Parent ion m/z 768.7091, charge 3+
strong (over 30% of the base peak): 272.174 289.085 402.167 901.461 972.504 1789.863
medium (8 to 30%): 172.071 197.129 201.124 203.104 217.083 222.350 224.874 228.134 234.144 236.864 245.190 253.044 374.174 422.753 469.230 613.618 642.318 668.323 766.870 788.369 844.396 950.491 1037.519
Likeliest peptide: (ac)-MDLLGSILNSMDAPPKTEDSK, very likely, 90%
PTMs: acetylation on the N-terminus; Mass error: +1.3 ppm; Share of listed intensity explained: 57%; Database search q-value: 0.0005; From protein: R3H domain-containing protein (NEMVEDRAFT_v1g229913, A7SCW4); Residues: 1-21; Species: Nematostella vectensis; Order taken from the database: M1-D2, G5-I7, L8-D12, P14-D19, S20-K21
Peak labels:
| m/z | ion |
|---|---|
| 234.144 | y2+ |
| 901.461 | y8+ |
| 972.504 | y9+ |
| 766.870 | y14++ |
| 1789.863 | y17+ |
| 289.085 | b2+ |
| 402.167 | b3+ |
| 374.174 | a3+ |
| 201.124 | internal SI |
| 228.134 | internal LN |
| 668.323 | internal PPKTED |

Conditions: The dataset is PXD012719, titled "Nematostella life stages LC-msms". Sample organism: Nematostella vectensis. Digest: trypsin. The mass spectrometer used for acquisition was Q Exactive. The peak lists were processed by MaxQuant, which moves fragments of known charge to their 1+ m/z.